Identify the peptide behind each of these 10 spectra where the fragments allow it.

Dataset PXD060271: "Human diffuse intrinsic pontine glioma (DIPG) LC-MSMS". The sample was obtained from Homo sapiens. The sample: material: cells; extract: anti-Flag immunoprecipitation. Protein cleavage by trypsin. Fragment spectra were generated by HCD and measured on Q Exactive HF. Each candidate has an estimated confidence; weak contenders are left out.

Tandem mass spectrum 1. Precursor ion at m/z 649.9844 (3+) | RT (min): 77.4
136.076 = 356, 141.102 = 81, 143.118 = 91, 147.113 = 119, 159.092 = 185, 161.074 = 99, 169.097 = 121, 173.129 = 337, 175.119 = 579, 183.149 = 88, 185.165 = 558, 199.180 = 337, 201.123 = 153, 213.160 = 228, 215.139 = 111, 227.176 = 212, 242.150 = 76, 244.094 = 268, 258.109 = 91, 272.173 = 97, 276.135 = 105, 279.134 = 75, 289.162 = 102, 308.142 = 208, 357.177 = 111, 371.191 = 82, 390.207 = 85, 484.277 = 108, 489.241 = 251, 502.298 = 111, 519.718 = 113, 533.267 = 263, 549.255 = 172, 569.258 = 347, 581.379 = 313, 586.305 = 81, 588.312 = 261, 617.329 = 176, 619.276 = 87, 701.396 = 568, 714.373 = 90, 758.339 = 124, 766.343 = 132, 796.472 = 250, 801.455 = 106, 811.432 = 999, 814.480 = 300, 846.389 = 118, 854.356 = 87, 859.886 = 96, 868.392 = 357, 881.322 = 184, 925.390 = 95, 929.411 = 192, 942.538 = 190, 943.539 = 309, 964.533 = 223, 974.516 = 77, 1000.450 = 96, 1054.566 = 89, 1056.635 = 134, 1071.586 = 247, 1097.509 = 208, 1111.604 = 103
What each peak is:
* 175.119 = y1+
* 502.298 = y4+
* 617.329 = y5+
* 714.373 = y6+
* 811.432 = y7+
* 868.392 = y16++
* 213.160 = b2+
* 859.886 = y16-NH3++
* 185.165 = a2+
* 242.150 = internal LAG
Peptide call: VLAGETLSVNDPPDVLDR with a calcium ion in place of two protons (+37.947 Da); the site is not settled
Conf.: uncertain

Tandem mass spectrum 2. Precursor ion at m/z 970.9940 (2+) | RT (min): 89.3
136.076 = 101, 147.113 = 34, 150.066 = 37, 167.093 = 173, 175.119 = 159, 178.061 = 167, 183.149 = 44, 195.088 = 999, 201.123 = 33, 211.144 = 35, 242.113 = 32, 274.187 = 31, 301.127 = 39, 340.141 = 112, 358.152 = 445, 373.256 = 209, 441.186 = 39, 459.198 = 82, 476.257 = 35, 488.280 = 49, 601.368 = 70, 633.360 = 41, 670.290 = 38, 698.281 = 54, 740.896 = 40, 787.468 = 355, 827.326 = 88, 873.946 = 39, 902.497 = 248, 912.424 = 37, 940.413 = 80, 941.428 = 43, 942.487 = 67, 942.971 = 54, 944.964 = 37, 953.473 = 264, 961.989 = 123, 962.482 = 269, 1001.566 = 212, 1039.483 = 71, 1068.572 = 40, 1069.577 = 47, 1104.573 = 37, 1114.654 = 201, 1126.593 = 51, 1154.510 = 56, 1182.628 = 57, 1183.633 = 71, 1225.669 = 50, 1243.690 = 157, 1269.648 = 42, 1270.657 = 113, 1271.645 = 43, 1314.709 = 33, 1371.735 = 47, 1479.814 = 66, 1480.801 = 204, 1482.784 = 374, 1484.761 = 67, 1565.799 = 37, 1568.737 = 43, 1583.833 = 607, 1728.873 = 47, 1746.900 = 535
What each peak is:
* 175.119 = y1+
* 274.187 = y2+
* 373.256 = y3+
* 488.280 = y4+
* 601.368 = y5+
* 787.468 = y7+
* 902.497 = y8+
* 1001.566 = y9+
* 1114.654 = y10+
* 1243.690 = y11+
* 1314.709 = y12+
* 1371.735 = y13+
* 1482.784 = y14+
* 1583.833 = y15+
* 1746.900 = y16+
* 873.946 = y16++
* 942.487 = y17++
* 195.088 = b2+
* 358.152 = b3+
* 459.198 = b4+
* 698.281 = b7+
* 827.326 = b8+
* 940.413 = b9+
* 1039.483 = b10+
* 1154.510 = b11+
* 1568.737 = b15+
* 1225.669 = y11-H2O+
* 1565.799 = y15-H2O+
* 1728.873 = y16-H2O+
* 340.141 = b3-H2O+
* 441.186 = b4-H2O+
* 167.093 = a2+
* 912.424 = a9+
* 961.989 = parent-H2O++
* 962.482 = parent-NH3++
* 136.076 = immonium Y
Peptide call: GHYTE[Dehydrated]GAELVDSVLDVVR
Conf.: probable
Order not fixed by the main ion series: S12-V13

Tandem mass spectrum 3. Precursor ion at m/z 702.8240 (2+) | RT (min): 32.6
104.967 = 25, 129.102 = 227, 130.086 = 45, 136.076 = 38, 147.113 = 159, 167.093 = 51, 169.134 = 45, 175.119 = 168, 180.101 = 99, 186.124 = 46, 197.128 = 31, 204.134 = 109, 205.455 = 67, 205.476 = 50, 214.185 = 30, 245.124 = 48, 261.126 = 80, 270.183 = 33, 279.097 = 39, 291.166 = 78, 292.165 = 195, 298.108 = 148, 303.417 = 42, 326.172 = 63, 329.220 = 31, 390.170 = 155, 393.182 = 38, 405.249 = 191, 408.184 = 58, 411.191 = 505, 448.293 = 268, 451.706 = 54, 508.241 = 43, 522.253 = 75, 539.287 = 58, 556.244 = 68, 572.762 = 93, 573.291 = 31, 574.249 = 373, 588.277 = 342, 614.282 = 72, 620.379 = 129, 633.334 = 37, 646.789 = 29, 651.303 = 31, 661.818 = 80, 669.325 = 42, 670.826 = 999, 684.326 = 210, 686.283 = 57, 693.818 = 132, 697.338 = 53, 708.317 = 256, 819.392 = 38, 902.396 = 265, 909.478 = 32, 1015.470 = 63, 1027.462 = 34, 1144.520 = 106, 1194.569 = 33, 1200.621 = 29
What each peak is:
* 147.113 = y1+
* 204.134 = y2+
* 291.166 = y3+
* 522.253 = y6+
* 651.303 = y7+
* 708.317 = y8+
* 902.396 = y9+
* 451.706 = y9++
* 1015.470 = y10+
* 508.241 = y10++
* 1144.520 = y11+
* 572.762 = y11++
* 261.126 = b2+
* 390.170 = b3+
* 697.338 = b5+
* 1027.462 = b9+
* 129.102 = y1-H2O+
* 130.086 = y1-NH3+
* 186.124 = y2-H2O+
* 197.128 = b2-CH4SO+
* 326.172 = b3-CH4SO+
* 633.334 = b5-CH4SO+
* 670.826 = parent-CH4SO++
* 693.818 = parent-H2O++
Peptide call: LM[Oxidation]ELH[Carbamidomethyl]GEGSSSGK
Conf.: favoured

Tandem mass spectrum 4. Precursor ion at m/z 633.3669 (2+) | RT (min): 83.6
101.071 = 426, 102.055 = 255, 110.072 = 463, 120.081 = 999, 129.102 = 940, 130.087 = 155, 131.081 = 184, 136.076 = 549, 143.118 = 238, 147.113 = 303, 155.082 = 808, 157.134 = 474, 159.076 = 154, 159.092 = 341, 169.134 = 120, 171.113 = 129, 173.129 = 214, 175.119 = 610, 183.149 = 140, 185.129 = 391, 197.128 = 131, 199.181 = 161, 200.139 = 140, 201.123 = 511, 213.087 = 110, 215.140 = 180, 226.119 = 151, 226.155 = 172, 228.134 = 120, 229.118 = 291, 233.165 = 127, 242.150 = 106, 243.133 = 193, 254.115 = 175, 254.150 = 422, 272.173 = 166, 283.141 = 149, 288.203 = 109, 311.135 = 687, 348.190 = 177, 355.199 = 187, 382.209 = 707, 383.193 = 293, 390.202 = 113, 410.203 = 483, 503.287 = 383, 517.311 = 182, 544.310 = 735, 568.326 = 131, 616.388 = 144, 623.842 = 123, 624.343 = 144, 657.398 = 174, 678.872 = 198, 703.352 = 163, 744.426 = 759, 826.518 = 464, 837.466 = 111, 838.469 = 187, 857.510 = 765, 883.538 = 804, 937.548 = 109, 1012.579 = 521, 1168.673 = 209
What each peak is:
* 175.119 = y1+
* 288.203 = y2+
* 517.311 = y4+
* 826.518 = y7+
* 883.538 = y8+
* 1012.579 = y9+
* 1168.673 = y11+
* 155.082 = b2+
* 254.150 = b3+
* 383.193 = b4+
* 226.155 = a3+
* 355.199 = a4+
* 101.071 = immonium Q
* 102.055 = immonium E
Peptide call: PGVEGPIVTQIR
Conf.: secure
Specificity: one end was not made by the enzyme
Order not fixed by the main ion series: P6-V8, T9-Q10

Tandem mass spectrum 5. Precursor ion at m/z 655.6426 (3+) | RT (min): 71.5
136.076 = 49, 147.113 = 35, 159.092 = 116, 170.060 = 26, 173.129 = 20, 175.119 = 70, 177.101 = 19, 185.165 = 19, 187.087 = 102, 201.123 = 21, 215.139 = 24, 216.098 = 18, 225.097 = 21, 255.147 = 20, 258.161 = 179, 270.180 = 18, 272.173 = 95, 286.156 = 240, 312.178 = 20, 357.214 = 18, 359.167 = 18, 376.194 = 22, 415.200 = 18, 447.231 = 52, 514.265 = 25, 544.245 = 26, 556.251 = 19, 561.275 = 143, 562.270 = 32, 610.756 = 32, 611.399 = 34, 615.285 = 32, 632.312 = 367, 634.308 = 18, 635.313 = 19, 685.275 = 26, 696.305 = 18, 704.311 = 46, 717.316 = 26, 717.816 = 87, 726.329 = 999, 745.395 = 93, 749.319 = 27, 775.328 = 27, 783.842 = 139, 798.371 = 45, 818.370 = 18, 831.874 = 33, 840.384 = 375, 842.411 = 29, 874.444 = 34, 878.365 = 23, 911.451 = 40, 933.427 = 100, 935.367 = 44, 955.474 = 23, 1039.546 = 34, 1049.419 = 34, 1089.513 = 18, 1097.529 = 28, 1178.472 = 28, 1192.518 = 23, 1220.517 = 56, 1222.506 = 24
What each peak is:
* 175.119 = y1+
* 376.194 = y3+
* 447.231 = y4+
* 561.275 = y5+
* 632.312 = y6+
* 745.395 = y7+
* 874.444 = y8+
* 726.329 = y13++
* 783.842 = y14++
* 840.384 = y15++
* 933.427 = y16++
* 286.156 = b2+
* 514.265 = b4+
* 1220.517 = b10+
* 359.167 = y3-NH3+
* 544.245 = y5-NH3+
* 615.285 = y6-NH3+
* 717.316 = y13-H2O++
* 717.816 = y13-NH3++
* 775.328 = y14-NH3++
* 831.874 = y15-NH3++
* 258.161 = a2+
* 1192.518 = a10+
* 216.098 = internal TN
* 415.200 = internal WLD
* 159.092 = immonium W
Peptide call: VWLDPNETNEIANANSR plus a sodium ion in place of a proton (+21.982 Da), site not determined
Conf.: probable

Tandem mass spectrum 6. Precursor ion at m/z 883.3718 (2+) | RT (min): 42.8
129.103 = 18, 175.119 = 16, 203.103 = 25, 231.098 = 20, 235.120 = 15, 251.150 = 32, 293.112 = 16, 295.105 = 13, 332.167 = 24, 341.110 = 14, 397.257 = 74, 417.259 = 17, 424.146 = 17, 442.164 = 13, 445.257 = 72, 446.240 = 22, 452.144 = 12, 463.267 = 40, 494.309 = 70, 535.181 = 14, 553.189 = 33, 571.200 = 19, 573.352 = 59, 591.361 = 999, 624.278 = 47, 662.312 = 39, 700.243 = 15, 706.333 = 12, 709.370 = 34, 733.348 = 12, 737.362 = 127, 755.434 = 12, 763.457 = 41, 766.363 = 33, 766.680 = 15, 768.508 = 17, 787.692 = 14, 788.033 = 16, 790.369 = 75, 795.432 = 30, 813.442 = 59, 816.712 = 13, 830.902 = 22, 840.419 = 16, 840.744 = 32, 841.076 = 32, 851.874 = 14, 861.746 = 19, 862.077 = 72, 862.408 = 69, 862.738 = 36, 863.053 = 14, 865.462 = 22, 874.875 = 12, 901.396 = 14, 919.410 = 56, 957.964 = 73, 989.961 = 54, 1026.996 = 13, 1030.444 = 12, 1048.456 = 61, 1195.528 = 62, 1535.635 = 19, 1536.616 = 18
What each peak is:
* 446.240 = y4+
* 662.312 = y6+
* 733.348 = y7+
* 790.369 = y8+
* 919.410 = y9+
* 1048.456 = y10+
* 1195.528 = y11+
* 1535.635 = y15+
* 231.098 = b2+
* 442.164 = b5+
* 571.200 = b6+
* 129.103 = y1-H2O+
* 901.396 = y9-H2O+
* 1030.444 = y10-H2O+
* 424.146 = b5-H2O+
* 553.189 = b6-H2O+
* 203.103 = a2+
Peptide call: TED[Dehydrated]GGEFEEGASENNAK
Conf.: favoured

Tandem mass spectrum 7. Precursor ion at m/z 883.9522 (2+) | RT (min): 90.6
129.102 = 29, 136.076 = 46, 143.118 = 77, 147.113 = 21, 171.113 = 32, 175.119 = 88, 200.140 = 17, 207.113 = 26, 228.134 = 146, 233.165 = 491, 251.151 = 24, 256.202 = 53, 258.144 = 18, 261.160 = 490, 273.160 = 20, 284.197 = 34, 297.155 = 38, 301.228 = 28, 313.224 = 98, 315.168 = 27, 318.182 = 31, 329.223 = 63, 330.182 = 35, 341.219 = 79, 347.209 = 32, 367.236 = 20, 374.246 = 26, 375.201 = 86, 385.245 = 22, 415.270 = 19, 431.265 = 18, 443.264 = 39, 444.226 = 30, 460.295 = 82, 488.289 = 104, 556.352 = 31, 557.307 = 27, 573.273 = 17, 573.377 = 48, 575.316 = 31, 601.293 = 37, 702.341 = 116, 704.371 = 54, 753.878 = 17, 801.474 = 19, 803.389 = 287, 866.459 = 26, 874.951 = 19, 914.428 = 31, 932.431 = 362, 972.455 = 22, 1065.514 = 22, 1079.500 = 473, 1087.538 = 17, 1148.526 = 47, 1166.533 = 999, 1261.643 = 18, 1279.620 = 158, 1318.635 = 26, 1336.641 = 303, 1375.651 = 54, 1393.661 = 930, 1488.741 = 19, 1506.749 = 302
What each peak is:
* 175.119 = y1+
* 601.293 = y5+
* 702.341 = y6+
* 803.389 = y7+
* 932.431 = y8+
* 1079.500 = y9+
* 1166.533 = y10+
* 1279.620 = y11+
* 1336.641 = y12+
* 1393.661 = y13+
* 1506.749 = y14+
* 753.878 = y14++
* 261.160 = b2+
* 374.246 = b3+
* 431.265 = b4+
* 488.289 = b5+
* 914.428 = y8-H2O+
* 1148.526 = y10-H2O+
* 1318.635 = y12-H2O+
* 1375.651 = y13-H2O+
* 1488.741 = y14-H2O+
* 233.165 = a2+
* 460.295 = a5+
* 874.951 = parent-H2O++
* 143.118 = internal IG-CO
* 171.113 = internal IG
* 228.134 = internal IGG
* 258.144 = internal GLS
* 315.168 = internal GGLS
* 318.182 = internal FIG
* 341.219 = internal IGGL
* 375.201 = internal FIGG
Peptide call: LFIGGLSFETTD[Dehydrated]ESLR
Conf.: uncertain
Other possibilities: LFIGGLSFETTDE[Dehydrated]SLR, outside chance; LFIGGLSFETTDES[Dehydrated]LR, outside chance
The doubt is over which residue is modified.

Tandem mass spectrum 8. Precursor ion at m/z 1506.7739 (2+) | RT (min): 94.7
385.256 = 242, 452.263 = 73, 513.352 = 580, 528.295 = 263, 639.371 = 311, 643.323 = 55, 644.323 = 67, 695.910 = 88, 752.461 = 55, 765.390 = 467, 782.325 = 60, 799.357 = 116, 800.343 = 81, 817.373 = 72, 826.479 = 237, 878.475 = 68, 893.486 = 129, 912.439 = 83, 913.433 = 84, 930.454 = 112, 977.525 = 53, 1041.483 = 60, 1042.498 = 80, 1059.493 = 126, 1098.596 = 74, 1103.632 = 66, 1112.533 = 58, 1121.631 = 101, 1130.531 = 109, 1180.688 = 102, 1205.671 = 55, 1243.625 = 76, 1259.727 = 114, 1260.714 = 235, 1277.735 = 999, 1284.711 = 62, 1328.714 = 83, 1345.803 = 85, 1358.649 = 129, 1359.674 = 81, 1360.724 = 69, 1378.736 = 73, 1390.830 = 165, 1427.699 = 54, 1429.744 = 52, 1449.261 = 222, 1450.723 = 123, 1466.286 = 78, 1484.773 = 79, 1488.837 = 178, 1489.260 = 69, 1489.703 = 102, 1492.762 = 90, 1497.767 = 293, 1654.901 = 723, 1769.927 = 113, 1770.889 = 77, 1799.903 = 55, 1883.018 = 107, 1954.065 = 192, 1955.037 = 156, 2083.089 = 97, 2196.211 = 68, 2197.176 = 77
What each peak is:
* 385.256 = y3+
* 513.352 = y4+
* 826.479 = y7+
* 1180.688 = y10+
* 1277.735 = y11+
* 1390.830 = y12+
* 1654.901 = y14+
* 1769.927 = y15+
* 1883.018 = y16+
* 1954.065 = y17+
* 977.525 = y17++
* 2083.089 = y18+
* 2196.211 = y19+
* 1098.596 = y19++
* 1205.671 = y21++
* 1284.711 = y23++
* 1449.261 = y27++
* 817.373 = b9+
* 930.454 = b10+
* 1059.493 = b11+
* 1130.531 = b12+
* 1243.625 = b13+
* 1358.649 = b14+
* 1259.727 = y11-H2O+
* 1260.714 = y11-NH3+
* 799.357 = b9-H2O+
* 800.343 = b9-NH3+
* 912.439 = b10-H2O+
* 913.433 = b10-NH3+
* 1041.483 = b11-H2O+
* 1112.533 = b12-H2O+
* 1497.767 = parent-H2O++
* 452.263 = internal PPTR
Peptide call: DGNASGTTLLEALDC[Trioxidation]ILPPTRPTDKPLR
Conf.: probable
Order not fixed by the main ion series: G2-S5, G6-T7, T8-L9, C15-I16, P19-R21, P22-D24, P26-R28

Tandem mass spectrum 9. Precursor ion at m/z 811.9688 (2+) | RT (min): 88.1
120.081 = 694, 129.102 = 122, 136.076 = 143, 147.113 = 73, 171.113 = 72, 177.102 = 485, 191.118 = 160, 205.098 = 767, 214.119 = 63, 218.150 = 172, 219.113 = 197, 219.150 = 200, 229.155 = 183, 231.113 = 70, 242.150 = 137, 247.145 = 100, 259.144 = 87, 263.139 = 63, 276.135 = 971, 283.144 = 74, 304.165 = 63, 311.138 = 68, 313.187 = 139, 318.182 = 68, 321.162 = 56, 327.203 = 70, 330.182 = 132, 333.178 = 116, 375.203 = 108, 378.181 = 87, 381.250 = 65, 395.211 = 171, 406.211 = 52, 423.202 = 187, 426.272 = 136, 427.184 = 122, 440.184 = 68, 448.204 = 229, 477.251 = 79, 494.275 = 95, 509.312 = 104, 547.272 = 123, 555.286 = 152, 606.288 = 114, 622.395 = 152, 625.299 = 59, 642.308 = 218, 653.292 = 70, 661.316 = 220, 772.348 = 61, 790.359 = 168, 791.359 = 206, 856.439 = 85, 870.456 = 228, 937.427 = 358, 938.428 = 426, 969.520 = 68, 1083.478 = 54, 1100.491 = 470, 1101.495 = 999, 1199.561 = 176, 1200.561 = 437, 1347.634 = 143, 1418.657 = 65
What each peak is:
* 229.155 = y2+
* 870.456 = y8+
* 171.113 = b2+
* 242.150 = b3+
* 313.187 = b4+
* 426.272 = b5+
* 622.395 = b7-H2O+
Peptide call: AVAALLTIPEAEKSPL
Conf.: favoured

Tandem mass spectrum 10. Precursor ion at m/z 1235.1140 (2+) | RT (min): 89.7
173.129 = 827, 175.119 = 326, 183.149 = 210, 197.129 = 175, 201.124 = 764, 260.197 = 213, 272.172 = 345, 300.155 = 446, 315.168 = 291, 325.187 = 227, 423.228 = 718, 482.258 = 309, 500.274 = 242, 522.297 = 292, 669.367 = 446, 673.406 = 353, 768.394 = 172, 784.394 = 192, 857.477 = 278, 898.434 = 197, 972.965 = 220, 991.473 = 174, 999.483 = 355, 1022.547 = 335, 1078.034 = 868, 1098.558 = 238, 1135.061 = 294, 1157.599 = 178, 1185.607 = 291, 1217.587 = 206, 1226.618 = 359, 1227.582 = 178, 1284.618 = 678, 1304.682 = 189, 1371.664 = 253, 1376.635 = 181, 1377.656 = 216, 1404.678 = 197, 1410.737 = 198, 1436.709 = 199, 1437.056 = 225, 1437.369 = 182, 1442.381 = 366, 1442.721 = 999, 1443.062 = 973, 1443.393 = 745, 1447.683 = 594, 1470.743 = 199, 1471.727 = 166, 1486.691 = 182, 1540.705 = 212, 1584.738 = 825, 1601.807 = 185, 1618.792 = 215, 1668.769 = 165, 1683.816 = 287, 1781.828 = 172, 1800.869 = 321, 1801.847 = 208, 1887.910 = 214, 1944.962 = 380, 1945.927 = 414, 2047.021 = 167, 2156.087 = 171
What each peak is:
* 260.197 = y2+
* 423.228 = y3+
* 522.297 = y4+
* 669.367 = y5+
* 784.394 = y6+
* 898.434 = y7+
* 999.483 = y8+
* 1098.558 = y9+
* 1227.582 = y10+
* 1284.618 = y11+
* 1447.683 = y12+
* 1584.738 = y13+
* 1683.816 = y14+
* 1887.910 = y16+
* 972.965 = y17++
* 1078.034 = y19++
* 1135.061 = y20++
* 201.124 = b2+
* 315.168 = b3+
* 1022.547 = b10+
* 1185.607 = b11+
* 1371.664 = b13+
* 1470.743 = b14+
* 1800.869 = b17+
* 2047.021 = b19+
* 768.394 = b8-H2O+
* 173.129 = a2+
* 1226.618 = parent-NH3++
* 325.187 = internal INP
Peptide call: SINPLGGFVHYGEVTNDFVM[Dioxidation]LK
Conf.: probable
Order not fixed by the main ion series: S1-I2, P4-L5, G7-F8, L21-K22